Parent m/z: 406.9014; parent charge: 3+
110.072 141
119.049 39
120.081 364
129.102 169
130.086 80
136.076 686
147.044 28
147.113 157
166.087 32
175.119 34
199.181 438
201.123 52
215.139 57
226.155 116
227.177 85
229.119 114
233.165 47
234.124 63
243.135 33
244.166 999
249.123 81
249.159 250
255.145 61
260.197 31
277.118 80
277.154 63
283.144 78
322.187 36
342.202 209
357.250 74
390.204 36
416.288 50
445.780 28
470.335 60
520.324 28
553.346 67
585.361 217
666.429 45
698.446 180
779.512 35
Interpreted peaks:
ion	m/z
y1 +K	147.113
y2 +L	260.197
y4 +GV	416.288
y5 +H	553.346
y6 +I	666.429
y7 +I	779.512
y1-H2O	129.102
y1-NH3	130.086
y8-H2O++	445.780
a2	283.144
internal FEI	390.204
immonium H	110.072
immonium F	120.081
immonium Y	136.076
First choice: YFEIIHGVLK
Confidence: very likely, 95%
Lower-ranked matches: none
Modifications: none
Calculated mass: 1217.6808 Da
Share of listed intensity explained: 36%
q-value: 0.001
From protein: Fatty acid synthase subunit alpha (FAS2, P19097)
Residues: 417-426
Neutral mass: 1217.682 Da
Termini: one end was not made by the enzyme
Stretches of unproven order: Y1-E3, G7-V8

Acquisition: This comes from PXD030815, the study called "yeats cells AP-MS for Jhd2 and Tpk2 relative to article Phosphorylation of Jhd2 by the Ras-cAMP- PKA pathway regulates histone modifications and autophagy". This sample is of Saccharomyces cerevisiae origin. Recorded for this sample: material: affinity-purified protein complexes from cell lysate; medium: YPD rich medium; time: grown to OD600 1.0; extract: anti-FLAG or IgG bead affinity purification, on-bead trypsin digest. Digestion of the proteins employed trypsin. The fragmentation method was HCD, and the measurements were made on Q Exactive HF.